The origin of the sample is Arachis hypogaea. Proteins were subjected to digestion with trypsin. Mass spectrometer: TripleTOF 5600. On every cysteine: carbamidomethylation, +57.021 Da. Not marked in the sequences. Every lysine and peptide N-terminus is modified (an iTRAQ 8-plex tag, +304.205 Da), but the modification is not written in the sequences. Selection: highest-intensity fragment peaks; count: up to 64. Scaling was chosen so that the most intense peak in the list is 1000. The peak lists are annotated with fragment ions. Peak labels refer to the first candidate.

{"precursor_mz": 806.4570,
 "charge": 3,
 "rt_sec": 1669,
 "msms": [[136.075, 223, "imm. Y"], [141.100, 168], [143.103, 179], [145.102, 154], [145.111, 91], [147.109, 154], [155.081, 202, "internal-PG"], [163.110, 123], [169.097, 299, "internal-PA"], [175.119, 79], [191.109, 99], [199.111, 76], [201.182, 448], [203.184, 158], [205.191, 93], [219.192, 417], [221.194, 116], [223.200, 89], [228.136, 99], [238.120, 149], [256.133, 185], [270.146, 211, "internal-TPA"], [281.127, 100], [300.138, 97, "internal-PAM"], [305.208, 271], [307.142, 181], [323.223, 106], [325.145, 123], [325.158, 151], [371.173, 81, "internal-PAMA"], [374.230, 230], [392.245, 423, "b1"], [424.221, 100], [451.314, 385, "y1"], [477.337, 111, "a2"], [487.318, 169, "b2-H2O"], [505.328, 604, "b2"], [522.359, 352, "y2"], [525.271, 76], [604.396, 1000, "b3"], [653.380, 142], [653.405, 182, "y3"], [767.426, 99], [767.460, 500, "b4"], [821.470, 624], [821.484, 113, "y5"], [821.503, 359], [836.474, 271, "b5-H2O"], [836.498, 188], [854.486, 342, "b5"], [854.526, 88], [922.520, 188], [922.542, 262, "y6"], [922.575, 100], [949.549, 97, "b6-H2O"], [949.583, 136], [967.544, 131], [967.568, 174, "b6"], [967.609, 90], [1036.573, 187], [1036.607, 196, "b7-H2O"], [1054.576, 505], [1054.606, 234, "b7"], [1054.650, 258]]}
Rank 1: SIVYSLSPGTSVTPAMAK
Assignment confidence: 99%
Modified residues: only the fixed ones; Chemical formula: C94[13C]14H181N25[15N]2O32S; Calculated mass: 2416.3497 Da; Share of listed intensity explained: 47%; Cleavages seen: 12 of 17; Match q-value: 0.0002